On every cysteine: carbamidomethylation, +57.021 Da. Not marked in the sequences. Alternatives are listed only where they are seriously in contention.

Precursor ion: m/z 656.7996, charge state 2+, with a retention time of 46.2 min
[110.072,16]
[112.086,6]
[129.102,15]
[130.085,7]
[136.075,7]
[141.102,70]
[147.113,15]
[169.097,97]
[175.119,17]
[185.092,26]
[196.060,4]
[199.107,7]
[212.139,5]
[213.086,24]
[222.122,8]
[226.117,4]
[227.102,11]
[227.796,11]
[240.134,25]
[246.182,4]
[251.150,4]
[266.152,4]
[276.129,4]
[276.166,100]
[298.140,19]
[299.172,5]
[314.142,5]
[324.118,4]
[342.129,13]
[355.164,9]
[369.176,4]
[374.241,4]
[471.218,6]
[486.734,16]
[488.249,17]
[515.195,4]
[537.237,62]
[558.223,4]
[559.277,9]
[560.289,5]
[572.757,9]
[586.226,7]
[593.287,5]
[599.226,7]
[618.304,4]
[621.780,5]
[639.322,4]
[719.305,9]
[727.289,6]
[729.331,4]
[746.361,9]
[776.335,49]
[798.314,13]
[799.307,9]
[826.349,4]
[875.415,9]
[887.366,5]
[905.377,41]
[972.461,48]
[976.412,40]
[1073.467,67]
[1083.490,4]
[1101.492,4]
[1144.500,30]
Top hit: APAPAEGCAPDTR (very high, 99%)
Modified residues: only the fixed ones; Molecular formula: C53H85N17O20S; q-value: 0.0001; Source protein: E3 ubiquitin-protein ligase RNF149 (Rnf149, Q3U2C5); Protein positions: 81-93; Observed mass: 1311.585 Da; Residues whose order the peaks leave open: A1-P2, G7-C8, P10-D11
Fragment assignments: {"112.086": "imm. R-NH3", "141.102": "a(2)", "169.097": "b(2)", "175.119": "y(1)", "185.092": "int. PD-CO", "212.139": "a(3)", "213.086": "int. PD", "222.122": "b(3)-H2O", "240.134": "b(3)", "266.152": "int. PAP", "276.166": "y(2)", "298.140": "int. PAE", "355.164": "int. PAEG", "369.176": "int. APAE", "471.218": "y(4)-NH3", "488.249": "y(4)", "537.237": "y(10)++", "559.277": "y(5)", "572.757": "y(11)++", "586.226": "int. PAEGCA", "776.335": "y(7)", "887.366": "y(8)-H2O", "905.377": "y(8)", "976.412": "y(9)", "1073.467": "y(10)", "1144.500": "y(11)"}

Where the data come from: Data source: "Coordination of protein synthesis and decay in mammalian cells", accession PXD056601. organism=Mus musculus. enzyme=trypsin. Fragmentation was carried out by HCD, with Orbitrap Exploris 480 as the instrument.